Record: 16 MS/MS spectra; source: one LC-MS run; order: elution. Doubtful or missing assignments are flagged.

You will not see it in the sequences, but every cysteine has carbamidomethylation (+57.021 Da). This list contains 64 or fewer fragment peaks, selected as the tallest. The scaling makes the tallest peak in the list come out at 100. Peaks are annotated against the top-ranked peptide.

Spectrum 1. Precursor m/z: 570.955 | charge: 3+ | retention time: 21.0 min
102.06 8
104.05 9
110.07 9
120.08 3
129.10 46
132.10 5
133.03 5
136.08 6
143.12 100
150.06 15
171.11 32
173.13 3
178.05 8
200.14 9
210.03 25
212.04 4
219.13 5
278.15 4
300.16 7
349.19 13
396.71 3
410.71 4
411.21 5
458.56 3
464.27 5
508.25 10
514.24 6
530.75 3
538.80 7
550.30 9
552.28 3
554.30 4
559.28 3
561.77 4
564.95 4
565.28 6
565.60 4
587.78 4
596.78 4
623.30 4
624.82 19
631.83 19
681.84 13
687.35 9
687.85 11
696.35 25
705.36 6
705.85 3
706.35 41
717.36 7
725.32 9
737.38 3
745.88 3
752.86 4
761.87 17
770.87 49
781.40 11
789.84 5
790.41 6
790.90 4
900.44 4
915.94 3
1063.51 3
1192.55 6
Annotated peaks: 150.06 y1 +M; 278.15 y2 +K; 349.19 y3 +A; 538.80 y9 2+; 624.82 y11 2+ +GD; 706.35 y12 2+ +Y; 770.87 y13 2+ +E; 171.11 b2 +GI; 300.16 b3 +E; 681.84 b12 2+; 717.36 b13 2+ +A; 781.40 b14 2+ +K; 761.87 y13-H2O 2+; 143.12 a2; 564.95 prec-H2O 3+; 565.28 prec-NH3 3+; 200.14 int. KA; 102.06 E immonium; 104.05 M immonium; 136.08 Y immonium
Likeliest peptide: GIEYGDKERKADAKM
Match probability: 99%
Close rivals: -
Organism: Homo sapiens
Specificity: one end was not made by the enzyme

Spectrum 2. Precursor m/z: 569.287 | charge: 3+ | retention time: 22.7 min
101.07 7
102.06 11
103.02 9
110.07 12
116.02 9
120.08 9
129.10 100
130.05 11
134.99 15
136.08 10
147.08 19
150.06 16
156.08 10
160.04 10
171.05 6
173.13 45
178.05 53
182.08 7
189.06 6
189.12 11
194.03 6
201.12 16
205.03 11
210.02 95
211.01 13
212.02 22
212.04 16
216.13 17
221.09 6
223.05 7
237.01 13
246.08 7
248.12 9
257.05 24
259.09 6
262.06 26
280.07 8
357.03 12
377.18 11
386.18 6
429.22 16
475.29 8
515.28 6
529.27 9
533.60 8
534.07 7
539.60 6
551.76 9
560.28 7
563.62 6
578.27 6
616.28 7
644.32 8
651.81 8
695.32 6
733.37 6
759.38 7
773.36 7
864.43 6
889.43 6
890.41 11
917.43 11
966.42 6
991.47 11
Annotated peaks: 189.12 y2 +VA; 475.29 y5 +ASK; 733.37 y7 +EE; 991.47 y9 +EE; 201.12 b2 +SL; 551.76 b9 2+; 616.28 b10 2+ +E; 651.81 b11 2+ +A; 695.32 b12 2+ +S; 759.38 b13 2+ +K; 173.13 a2; 563.62 prec-NH3 3+; 102.06 E immonium
Likeliest peptide: SLKKEEEEEEASKVA
Match probability: 98%
Close rivals: -
Organism: Homo sapiens
Specificity: one end was not made by the enzyme

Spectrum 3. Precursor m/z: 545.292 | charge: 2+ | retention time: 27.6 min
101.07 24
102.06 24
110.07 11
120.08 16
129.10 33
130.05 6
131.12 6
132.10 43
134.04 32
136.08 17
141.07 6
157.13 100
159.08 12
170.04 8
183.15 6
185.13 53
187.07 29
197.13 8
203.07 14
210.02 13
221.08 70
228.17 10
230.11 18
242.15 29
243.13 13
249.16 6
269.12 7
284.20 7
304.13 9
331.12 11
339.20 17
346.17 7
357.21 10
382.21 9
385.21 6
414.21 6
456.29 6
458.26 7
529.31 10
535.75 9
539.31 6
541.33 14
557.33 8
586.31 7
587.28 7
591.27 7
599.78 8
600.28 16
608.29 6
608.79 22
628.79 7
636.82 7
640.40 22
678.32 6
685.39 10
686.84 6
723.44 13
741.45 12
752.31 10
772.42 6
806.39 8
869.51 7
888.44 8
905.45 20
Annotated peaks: 134.04 y1 +D; 221.08 y2 +S; 806.39 y7; 905.45 y8 +V; 185.13 b2 +AI; 284.20 b3 +V; 541.33 b5 +KE; 640.40 b6 +V; 741.45 b7 +T; 869.51 b8 +Q; 203.07 y2-H2O; 331.12 y3-H2O; 888.44 y8-NH3; 723.44 b7-H2O; 157.13 a2; 228.17 int. VK; 230.11 int. TQ; 339.20 int. VKE-H2O; 357.21 int. VKE; 458.26 int. KEVT; 101.07 Q immonium; 102.06 E immonium
Likeliest peptide: AIVKEVTQSD
Match probability: 99%
Close rivals: -
Organism: Homo sapiens
Specificity: one end was not made by the enzyme

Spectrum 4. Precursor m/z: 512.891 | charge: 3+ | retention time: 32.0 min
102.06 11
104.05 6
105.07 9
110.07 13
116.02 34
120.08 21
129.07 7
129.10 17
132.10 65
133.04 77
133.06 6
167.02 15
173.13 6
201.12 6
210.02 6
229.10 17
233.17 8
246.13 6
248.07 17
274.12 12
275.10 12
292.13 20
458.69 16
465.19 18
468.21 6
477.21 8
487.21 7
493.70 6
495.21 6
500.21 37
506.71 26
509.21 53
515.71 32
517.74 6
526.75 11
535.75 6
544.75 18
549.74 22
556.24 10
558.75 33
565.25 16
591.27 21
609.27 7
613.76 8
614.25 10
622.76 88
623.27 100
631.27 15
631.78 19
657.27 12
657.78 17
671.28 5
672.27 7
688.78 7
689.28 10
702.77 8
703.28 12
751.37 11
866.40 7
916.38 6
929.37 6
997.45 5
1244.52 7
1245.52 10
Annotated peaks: 132.10 y1 +L; 292.13 y2 +C; 517.74 y8 2+; 916.38 b7; 458.69 b7 2+; 509.21 b8 2+ +T; 558.75 b9 2+ +V; 1245.52 b10 +E; 623.27 b10 2+; 703.28 b11 2+ +C; 274.12 y2-H2O; 500.21 b8-H2O 2+; 549.74 b9-H2O 2+; 102.06 E immonium; 104.05 M immonium; 110.07 H immonium; 133.04 C(cam) immonium
Likeliest peptide: SMM(ox)HRQETVECL
Match probability: 70%
Close rivals: SM(ox)MHRQETVECL (25%)
These differ only in where the modification sits.

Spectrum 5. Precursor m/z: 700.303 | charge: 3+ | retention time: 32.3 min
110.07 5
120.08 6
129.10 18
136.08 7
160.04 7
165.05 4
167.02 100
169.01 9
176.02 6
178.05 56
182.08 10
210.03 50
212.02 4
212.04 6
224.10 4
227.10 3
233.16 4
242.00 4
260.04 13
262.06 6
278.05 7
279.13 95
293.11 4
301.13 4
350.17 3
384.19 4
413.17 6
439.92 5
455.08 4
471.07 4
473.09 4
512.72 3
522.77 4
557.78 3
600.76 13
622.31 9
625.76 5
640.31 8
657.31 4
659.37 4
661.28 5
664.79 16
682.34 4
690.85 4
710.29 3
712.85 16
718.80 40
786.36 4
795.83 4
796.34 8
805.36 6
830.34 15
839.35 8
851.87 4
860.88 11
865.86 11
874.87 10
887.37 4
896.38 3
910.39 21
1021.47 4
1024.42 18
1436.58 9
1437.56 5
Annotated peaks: 182.08 y1 +Y; 279.13 y2 +P; 350.17 y3 +A; 887.37 b7; 1024.42 b8 +H; 512.72 b8 2+; 625.76 b10 2+ +PE; 661.28 b11 2+ +A; 1436.58 b12 +D; 718.80 b12 2+; 795.83 b14 2+ +PG; 839.35 b15 2+ +S; 874.87 b16 2+ +A; 910.39 b17 2+ +A; 710.29 b12-NH3 2+; 830.34 b15-H2O 2+; 865.86 b16-H2O 2+; 384.19 int. PGSAA; 413.17 int. PEAD; 110.07 H immonium; 136.08 Y immonium; 796.34 b14 2+ M+1
Likeliest peptide: CRPESQEHPEADPGSAAPY selected as M+1
Match probability: 99%
Close rivals: -
Organism: Homo sapiens

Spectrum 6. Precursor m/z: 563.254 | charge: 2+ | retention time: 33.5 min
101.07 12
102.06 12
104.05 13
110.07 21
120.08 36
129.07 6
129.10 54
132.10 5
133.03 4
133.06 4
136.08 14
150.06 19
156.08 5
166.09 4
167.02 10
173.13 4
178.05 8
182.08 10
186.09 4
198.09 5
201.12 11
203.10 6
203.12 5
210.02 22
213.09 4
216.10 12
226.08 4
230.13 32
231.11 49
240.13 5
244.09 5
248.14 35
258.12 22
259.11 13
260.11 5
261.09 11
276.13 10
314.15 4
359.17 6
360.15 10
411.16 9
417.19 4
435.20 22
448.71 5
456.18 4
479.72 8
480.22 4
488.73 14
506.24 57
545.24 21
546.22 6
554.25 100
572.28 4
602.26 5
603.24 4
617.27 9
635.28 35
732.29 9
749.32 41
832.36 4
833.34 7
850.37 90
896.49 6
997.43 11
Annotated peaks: 150.06 y1 +M; 435.20 y3 +RE; 506.24 y4 +A; 635.28 y5 +E; 749.32 y6 +N; 850.37 y7 +T; 997.43 y8 +F; 276.13 b2 +QF; 488.73 b8 2+; 261.09 y2-H2O; 617.27 y5-H2O; 732.29 y6-NH3; 832.36 y7-H2O; 833.34 y7-NH3; 258.12 b2-H2O; 259.11 b2-NH3; 359.17 b3-H2O; 360.15 b3-NH3; 602.26 b5-H2O; 603.24 b5-NH3; 479.72 b8-H2O 2+; 480.22 b8-NH3 2+; 101.07 a1; 248.14 a2; 554.25 prec-H2O 2+; 198.09 int. TN-H2O; 216.10 int. TN; 226.08 int. NE-H2O; 244.09 int. NE; 102.06 E immonium; 104.05 M immonium; 120.08 F immonium
Likeliest peptide: QFTNEAREM
Match probability: 99%
Close rivals: -
Organism: Homo sapiens
Specificity: one end was not made by the enzyme

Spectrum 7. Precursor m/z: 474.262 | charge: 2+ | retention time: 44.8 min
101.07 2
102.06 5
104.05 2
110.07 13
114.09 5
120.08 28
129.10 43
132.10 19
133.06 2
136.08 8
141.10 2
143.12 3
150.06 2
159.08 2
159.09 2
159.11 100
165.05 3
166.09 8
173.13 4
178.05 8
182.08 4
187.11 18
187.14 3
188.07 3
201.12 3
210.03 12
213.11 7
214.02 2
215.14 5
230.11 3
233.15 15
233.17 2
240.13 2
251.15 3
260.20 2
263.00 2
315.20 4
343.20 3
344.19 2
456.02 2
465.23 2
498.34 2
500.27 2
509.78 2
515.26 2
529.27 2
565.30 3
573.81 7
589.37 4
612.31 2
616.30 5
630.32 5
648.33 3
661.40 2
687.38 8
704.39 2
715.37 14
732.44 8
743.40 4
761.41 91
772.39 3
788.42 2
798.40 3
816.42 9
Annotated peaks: 132.10 y1 +L; 233.15 y2 +T; 589.37 y5 +RTV; 704.39 y6 +D; 761.41 y7 +G; 187.11 b2 +SV; 515.26 b5 +GDR; 616.30 b6 +T; 715.37 b7 +V; 816.42 b8 +T; 114.09 y1-H2O; 215.14 y2-H2O; 743.40 y7-H2O; 798.40 b8-H2O; 159.11 a2; 687.38 a7; 788.42 a8; 173.13 int. TV-CO; 201.12 int. TV
Likeliest peptide: SVGDRTVTL
Match probability: 98%
Close rivals: -
Organism: Homo sapiens
Specificity: one end was not made by the enzyme

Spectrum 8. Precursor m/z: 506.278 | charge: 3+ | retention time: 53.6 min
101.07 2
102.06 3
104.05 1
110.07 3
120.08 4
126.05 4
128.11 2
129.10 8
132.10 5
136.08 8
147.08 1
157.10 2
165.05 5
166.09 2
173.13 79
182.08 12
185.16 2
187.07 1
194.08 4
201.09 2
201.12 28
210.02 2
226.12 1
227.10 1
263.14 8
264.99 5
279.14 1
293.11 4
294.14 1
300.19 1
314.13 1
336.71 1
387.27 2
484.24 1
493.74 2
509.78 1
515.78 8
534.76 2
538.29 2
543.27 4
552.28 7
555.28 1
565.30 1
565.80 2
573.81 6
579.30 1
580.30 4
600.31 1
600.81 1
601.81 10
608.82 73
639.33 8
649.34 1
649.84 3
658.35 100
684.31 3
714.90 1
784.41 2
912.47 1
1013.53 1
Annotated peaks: 132.10 y1 +L; 387.27 y3 +RV; 336.71 y5 2+ +RE; 515.78 y8 2+ +TQE; 580.30 y9 2+ +E; 608.82 y10 2+ +G; 658.35 y11 2+ +V; 714.90 y12 2+ +L; 201.12 b2 +SL; 300.19 b3 +V; 1013.53 y8-NH3; 600.31 y10-NH3 2+; 649.34 y11-H2O 2+; 649.84 y11-NH3 2+; 173.13 a2; 129.10 int. VG-CO; 157.10 int. VG; 187.07 int. GE; 101.07 Q immonium; 102.06 E immonium; 600.81 y10-NH3 2+ M+1
Likeliest peptide: SLVGETQERERVL selected as M+1
Match probability: 99%
Close rivals: -
Organism: Homo sapiens

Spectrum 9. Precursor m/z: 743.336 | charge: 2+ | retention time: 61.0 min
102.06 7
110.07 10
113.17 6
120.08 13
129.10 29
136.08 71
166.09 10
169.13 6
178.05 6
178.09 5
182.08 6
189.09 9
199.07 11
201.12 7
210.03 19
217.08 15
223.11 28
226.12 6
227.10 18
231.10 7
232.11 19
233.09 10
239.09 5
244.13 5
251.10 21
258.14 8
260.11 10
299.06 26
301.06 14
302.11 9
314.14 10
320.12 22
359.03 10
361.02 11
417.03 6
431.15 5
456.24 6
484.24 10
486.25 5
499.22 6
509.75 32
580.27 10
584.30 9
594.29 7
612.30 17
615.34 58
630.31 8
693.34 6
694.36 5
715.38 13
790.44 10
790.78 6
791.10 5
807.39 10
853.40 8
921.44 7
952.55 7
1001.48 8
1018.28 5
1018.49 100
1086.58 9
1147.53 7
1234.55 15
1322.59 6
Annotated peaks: 166.09 y1 +F; 580.27 y4 +REE; 807.39 y6 +NL; 921.44 y7 +N; 1018.49 y8 +P; 509.75 y8 2+; 1147.53 y9 +E; 1234.55 y10 +S; 251.10 b2 +YS; 1001.48 y8-NH3; 233.09 b2-H2O; 320.12 b3-H2O; 223.11 a2; 189.09 int. SE-CO; 199.07 int. SE-H2O; 217.08 int. SE; 227.10 int. EP; 314.14 int. SEP; 102.06 E immonium; 120.08 F immonium; 136.08 Y immonium
Likeliest peptide: YSSEPNNLREEF selected as M+1
Match probability: 99%
Close rivals: -
Organism: Homo sapiens

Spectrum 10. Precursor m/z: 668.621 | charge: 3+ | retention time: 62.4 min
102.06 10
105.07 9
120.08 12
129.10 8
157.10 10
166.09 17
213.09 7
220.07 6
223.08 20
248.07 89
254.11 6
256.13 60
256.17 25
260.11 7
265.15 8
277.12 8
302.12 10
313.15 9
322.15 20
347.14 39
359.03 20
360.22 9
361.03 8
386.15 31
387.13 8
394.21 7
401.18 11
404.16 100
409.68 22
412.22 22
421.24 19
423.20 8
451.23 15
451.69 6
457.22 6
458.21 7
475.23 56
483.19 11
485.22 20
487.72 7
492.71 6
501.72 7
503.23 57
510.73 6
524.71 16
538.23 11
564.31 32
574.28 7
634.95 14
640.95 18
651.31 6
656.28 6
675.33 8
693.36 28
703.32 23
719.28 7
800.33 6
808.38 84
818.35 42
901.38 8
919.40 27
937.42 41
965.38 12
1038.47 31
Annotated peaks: 166.09 y1 +F; 451.23 y3 +RE; 564.31 y4 +L; 693.36 y5 +E; 808.38 y6 +D; 937.42 y7 +E; 1038.47 y8 +T; 157.10 b2 +VG; 574.28 b5 +RCT; 703.32 b6 +E; 818.35 b7 +D; 409.68 b7 2+; 965.38 b8 +M(ox); 483.19 b8 2+; 277.12 y2-H2O; 800.33 b7-H2O; 901.38 b8-CH4SO; 524.71 b9-H2O 2+; 129.10 a2; 102.06 E immonium; 120.08 F immonium
Likeliest peptide: VGRCTEDM(ox)TEDELREF selected as M+1
Match probability: 99%
Close rivals: -
Organism: Homo sapiens

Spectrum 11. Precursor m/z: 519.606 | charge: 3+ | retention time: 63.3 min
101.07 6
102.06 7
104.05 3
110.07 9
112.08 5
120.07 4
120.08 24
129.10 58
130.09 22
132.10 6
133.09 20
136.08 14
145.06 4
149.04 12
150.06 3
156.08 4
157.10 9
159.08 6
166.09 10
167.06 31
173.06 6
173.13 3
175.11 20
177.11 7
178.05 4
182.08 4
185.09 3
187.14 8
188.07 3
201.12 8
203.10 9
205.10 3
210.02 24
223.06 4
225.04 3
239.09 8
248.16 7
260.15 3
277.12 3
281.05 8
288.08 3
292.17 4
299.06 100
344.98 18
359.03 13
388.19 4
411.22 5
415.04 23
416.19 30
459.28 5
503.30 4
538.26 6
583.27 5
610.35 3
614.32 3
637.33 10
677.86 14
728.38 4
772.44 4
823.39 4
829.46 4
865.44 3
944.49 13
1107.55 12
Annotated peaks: 120.07 y1 +T; 248.16 y2 +K; 411.22 y3 +Y; 583.27 y5 +GD; 677.86 y12 2+; 728.38 y13 2+ +T; 203.10 b2 +TT; 102.06 y1-H2O; 185.09 b2-H2O; 175.11 a2; 101.07 Q immonium; 120.08 F immonium; 136.08 Y immonium
Likeliest peptide: TTGAVRQIFGDYKT
Match probability: 90%
Close rivals: -
Organism: Homo sapiens
Specificity: one end was not made by the enzyme

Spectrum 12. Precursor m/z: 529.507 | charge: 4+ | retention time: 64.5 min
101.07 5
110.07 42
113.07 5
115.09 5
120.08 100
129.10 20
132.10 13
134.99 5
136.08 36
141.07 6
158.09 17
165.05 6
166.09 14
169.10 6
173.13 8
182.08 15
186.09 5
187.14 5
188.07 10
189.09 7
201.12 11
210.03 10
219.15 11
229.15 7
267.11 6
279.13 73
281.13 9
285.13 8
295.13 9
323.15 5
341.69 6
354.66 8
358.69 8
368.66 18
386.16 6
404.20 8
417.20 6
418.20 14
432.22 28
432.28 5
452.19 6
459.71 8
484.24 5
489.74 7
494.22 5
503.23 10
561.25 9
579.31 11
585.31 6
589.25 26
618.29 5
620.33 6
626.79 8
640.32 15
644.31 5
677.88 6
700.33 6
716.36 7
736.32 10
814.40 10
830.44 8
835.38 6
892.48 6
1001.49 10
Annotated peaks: 182.08 y1 +Y; 279.13 y2 +P; 579.31 y5 +KTA; 716.36 y6 +H; 358.69 y6 2+; 432.22 y7 2+ +F; 489.74 y8 2+ +D; 640.32 y11 2+ +TSL; 186.09 b2 +NA; 323.15 b3 +H; 452.19 b4 +E; 589.25 b5 +H; 295.13 b5 2+; 736.32 b6 +F; 368.66 b6 2+; 835.38 b7 +V; 418.20 b7 2+; 459.71 b8-H2O 2+; 503.23 b9-H2O 2+; 158.09 a2; 561.25 a5; 169.10 int. AP; 173.13 int. VT-CO; 189.09 int. TS; 201.12 int. VT; 267.11 int. HE; 285.13 int. HF; 417.20 int. TSLD; 110.07 H immonium; 120.08 F immonium; 136.08 Y immonium
Likeliest peptide: NAHEHFVTSLDFHKTAPY selected as M+1
Match probability: 99%
Close rivals: -
Organism: Homo sapiens

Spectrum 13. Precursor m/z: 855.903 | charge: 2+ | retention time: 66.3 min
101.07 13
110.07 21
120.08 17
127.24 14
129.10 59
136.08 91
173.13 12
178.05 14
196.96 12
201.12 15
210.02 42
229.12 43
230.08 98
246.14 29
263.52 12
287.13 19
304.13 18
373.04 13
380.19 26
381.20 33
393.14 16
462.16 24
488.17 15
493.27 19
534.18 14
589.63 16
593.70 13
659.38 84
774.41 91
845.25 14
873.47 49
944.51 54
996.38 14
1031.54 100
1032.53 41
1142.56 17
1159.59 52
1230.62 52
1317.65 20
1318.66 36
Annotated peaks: 246.14 y2 +NL; 659.38 y6; 774.41 y7 +D; 873.47 y8 +V; 944.51 y9 +A; 1031.54 y10 +S; 1159.59 y11 +Q; 1230.62 y12 +A; 230.08 b2 +DN; 393.14 b3 +Y; 229.12 y2-NH3; 1142.56 y11-NH3; 462.16 b4-H2O; 534.18 b5-NH3; 173.13 int. TV-CO; 201.12 int. TV; 287.13 int. SAQ; 101.07 Q immonium; 136.08 Y immonium
Likeliest peptide: DNYSAQSAVDGRTVNL selected as M+1
Match probability: 90%
Close rivals: -
Organism: Homo sapiens

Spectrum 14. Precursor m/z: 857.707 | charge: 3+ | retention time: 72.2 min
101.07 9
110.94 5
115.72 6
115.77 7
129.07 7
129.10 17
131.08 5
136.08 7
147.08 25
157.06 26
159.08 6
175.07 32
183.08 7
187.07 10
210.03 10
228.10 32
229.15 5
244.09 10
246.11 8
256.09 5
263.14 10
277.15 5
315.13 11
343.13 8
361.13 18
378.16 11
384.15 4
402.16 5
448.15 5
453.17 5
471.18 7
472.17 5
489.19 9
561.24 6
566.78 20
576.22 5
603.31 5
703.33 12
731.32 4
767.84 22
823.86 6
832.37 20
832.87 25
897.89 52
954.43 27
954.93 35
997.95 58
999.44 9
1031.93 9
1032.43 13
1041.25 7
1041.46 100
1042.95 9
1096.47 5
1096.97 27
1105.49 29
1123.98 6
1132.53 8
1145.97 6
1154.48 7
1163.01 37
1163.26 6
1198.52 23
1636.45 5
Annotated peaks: 263.14 y2 +ML; 566.78 y9 2+; 703.33 y12 2+ +SAD; 767.84 y13 2+ +E; 832.37 y14 2+ +E; 897.89 y15 2+ +M; 954.43 y16 2+ +L; 997.95 y17 2+ +S; 1041.46 y18 2+ +S; 1105.49 y19 2+ +Q; 1163.01 y20 2+ +D; 1198.52 y21 2+ +A; 175.07 b2 +SS; 246.11 b3 +A; 361.13 b4 +D; 489.19 b5 +Q; 576.22 b6 +S; 1096.97 b20 2+; 1154.48 b21 2+ +D; 823.86 y14-NH3 2+; 157.06 b2-H2O; 228.10 b3-H2O; 343.13 b4-H2O; 471.18 b5-H2O; 1145.97 b21-NH3 2+; 147.08 a2; 131.08 int. SA-CO; 159.08 int. SA; 187.07 int. AD; 244.09 int. DQ; 315.13 int. ADQ; 402.16 int. SADQ; 101.07 Q immonium; 832.87 y14 2+ M+1; 954.93 y16 2+ M+1
Likeliest peptide: SSADQSSLMEESADQAQRRDDML selected as M+1
Match probability: 99%
Close rivals: -
Organism: Homo sapiens

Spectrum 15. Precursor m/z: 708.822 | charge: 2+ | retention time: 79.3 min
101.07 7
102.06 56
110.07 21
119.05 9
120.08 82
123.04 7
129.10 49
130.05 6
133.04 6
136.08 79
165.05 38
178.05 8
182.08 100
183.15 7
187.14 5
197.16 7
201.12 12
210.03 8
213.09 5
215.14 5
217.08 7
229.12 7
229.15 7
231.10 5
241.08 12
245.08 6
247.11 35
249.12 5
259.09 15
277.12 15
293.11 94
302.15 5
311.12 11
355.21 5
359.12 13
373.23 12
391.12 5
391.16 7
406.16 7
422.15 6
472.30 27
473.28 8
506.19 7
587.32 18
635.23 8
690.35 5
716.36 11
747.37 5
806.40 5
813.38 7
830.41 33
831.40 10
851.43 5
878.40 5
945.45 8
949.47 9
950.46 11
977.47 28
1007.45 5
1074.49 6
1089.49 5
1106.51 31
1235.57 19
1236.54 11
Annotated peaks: 182.08 y1 +Y; 311.12 y2 +E; 373.23 b3 +KML; 472.30 b4 +V; 587.32 b5 +N(deam); 716.36 b6 +E; 830.41 b7 +N; 977.47 b8 +F; 1106.51 b9 +E; 1235.57 b10 +E; 293.11 y2-H2O; 422.15 y3-H2O; 355.21 b3-H2O; 813.38 b7-NH3; 1089.49 b9-NH3; 217.08 int. N(deam)E-CO; 231.10 int. EE-CO; 241.08 int. EE-H2O; 245.08 int. N(deam)E; 249.12 int. FE-CO; 259.09 int. EE; 277.12 int. FE; 359.12 int. N(deam)EN; 391.16 int. ENF; 406.16 int. FEE; 506.19 int. N(deam)ENF; 102.06 E immonium; 120.08 F immonium; 136.08 Y immonium
Likeliest peptide: KMLVN(deam)ENFEEY
Match probability: 98%
Close rivals: -
Organism: Homo sapiens

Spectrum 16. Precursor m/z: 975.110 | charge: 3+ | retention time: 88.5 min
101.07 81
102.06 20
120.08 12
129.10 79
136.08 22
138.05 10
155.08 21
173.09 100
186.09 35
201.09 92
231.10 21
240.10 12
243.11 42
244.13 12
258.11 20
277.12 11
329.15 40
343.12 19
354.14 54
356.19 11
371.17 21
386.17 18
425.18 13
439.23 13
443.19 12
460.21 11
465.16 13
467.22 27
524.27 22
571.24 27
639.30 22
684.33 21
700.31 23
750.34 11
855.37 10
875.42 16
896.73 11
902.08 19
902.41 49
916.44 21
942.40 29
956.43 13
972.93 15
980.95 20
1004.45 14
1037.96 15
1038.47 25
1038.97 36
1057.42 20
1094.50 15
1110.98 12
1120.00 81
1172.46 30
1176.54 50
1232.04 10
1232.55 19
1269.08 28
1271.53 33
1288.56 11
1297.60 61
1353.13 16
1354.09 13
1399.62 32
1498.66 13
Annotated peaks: 524.27 y4; 639.30 y5 +D; 855.37 y7 +SE; 942.40 y8 +S; 1057.42 y9 +D; 1172.46 y10 +D; 1271.53 y11 +V; 1399.62 y12 +K; 700.31 y12 2+; 916.44 y16 2+; 980.95 y17 2+ +E; 1038.47 y18 2+ +D; 1120.00 y19 2+ +Y; 1176.54 y20 2+ +I; 1269.08 y22 2+ +GQ; 1297.60 y23 2+ +G; 201.09 b2 +AE; 329.15 b3 +Q; 386.17 b4 +G; 443.19 b5 +G; 571.24 b6 +Q; 684.33 b7 +I; 277.12 y2-H2O; 425.18 b5-H2O; 173.09 a2; 186.09 int. QG; 231.10 int. TE; 240.10 int. EQ-H2O; 243.11 int. QGG; 244.13 int. DK; 258.11 int. EQ; 356.19 int. GGQI; 371.17 int. QGGQ; 465.16 int. YDEG; 101.07 Q immonium; 102.06 E immonium; 120.08 F immonium; 136.08 Y immonium; 1038.97 y18 2+ M+1
Likeliest peptide: AEQGGQIYDEGYLVKVDDSSEDKTEF selected as M+1
Match probability: 99%
Close rivals: -
Organism: Homo sapiens

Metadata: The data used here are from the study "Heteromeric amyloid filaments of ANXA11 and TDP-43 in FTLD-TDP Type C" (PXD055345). The analysed material came from Homo sapiens. Conditions of this sample: material: prefrontal cortex, sarkosyl-insoluble filament extract; clinical group: FTLD-TDP type C; extract: sarkosyl-insoluble, chymotrypsin digest; fraction: 1. Digestion: chymotrypsin. MS/MS on Q Exactive Plus, fragmentation by HCD.